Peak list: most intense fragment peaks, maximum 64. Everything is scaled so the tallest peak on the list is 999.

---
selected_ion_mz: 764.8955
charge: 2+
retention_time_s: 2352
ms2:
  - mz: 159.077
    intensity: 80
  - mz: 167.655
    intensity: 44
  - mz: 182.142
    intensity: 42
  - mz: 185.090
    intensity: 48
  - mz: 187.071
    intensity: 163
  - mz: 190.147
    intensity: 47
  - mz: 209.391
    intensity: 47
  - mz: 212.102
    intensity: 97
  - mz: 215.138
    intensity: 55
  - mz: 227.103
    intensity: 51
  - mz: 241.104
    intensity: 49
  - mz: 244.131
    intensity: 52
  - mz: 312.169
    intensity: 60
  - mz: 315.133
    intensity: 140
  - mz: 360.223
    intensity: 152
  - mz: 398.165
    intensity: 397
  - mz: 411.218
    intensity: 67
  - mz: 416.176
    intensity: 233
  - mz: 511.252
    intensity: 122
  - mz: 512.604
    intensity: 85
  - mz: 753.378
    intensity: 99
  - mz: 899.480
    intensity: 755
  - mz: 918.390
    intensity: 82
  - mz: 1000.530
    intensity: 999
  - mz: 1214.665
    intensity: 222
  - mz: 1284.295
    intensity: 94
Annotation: 360.223 y3 +NVK, 899.480 y8, 1000.530 y9 +T, 1214.665 y11 +TI, 187.071 b2 +DA, 315.133 b3 +Q, 416.176 b4 +T, 398.165 b4-H2O, 511.252 b5-H2O, 159.077 a2, 215.138 int. TI, 227.103 int. PE
Suggested sequence: DAQTITPEALENVK
Estimated confidence: strong
Modified residues: none | Theoretical neutral mass: 1527.7781 Da | Precursor mass error: -1.0 ppm | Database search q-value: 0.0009 | Measured neutral mass: 1527.776 Da | Order not shown by the fragments: D1-A2, P7-E11, N12-K14

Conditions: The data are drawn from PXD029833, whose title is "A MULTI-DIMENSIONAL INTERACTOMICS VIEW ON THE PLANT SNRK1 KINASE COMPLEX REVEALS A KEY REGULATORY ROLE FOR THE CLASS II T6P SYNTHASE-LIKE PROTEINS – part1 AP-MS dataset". The sample under study is from Arabidopsis thaliana. The sample was digested using trypsin.